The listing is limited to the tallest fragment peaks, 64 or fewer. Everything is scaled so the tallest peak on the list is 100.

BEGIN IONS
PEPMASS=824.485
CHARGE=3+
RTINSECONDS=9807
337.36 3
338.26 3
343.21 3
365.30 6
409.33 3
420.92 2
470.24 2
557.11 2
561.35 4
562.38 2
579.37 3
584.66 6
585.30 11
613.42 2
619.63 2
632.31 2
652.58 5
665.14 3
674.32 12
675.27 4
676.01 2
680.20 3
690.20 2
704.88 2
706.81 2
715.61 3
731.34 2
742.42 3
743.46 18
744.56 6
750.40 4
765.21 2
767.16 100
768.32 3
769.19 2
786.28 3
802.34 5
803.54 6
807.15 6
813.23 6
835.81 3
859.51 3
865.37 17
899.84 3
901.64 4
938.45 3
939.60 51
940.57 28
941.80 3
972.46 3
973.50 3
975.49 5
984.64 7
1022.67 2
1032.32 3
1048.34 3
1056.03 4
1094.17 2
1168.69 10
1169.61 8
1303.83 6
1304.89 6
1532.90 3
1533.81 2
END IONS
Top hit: (tmt)-GFPLVPVPGPIPVAVQPSFPAR (confidence 0.90)
Matched intensity: 68%
Backbone bonds with an ion: 8 of 21
Source protein: NAD-dependent protein deacetylase Sirt2 (PAPYR_2119, A0ABQ8UQV6)
Residues: 397-418
Precursor neutral mass: 2470.433 Da
Residues whose order the peaks leave open: G1-V5, P6-V7, P8-I11, P12-V13, P17-F19, P20-R22
Explained peaks: y3 (343.21), y11^2 (585.30), b11^2 (652.58), y6 (674.32), y6 13C (675.27), b5 (743.46), b5 13C (744.56), y15^2 (767.16), y7 (802.34), y17^2 (865.37), y8 (901.64), b7 (939.60), b7 13C (940.57), y9 (972.46), y11 (1168.69), y11 13C (1169.61), b11 (1303.83), b11 13C (1304.89), y15 (1532.90), y15 13C (1533.81)

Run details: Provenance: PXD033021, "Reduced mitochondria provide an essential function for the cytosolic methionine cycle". The sample derives from Paratrimastix pyriformis. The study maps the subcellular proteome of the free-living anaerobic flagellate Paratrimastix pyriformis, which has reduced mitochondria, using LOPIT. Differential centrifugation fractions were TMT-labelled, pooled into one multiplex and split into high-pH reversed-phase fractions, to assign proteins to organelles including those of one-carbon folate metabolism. The sample: material: cells; tmt channels: differential centrifugation subcellular fractions (LOPIT). The protease used was trypsin. Recorded with CID fragmentation (instrument: Orbitrap Fusion). Fragment m/z values are accurate only to about 0.5.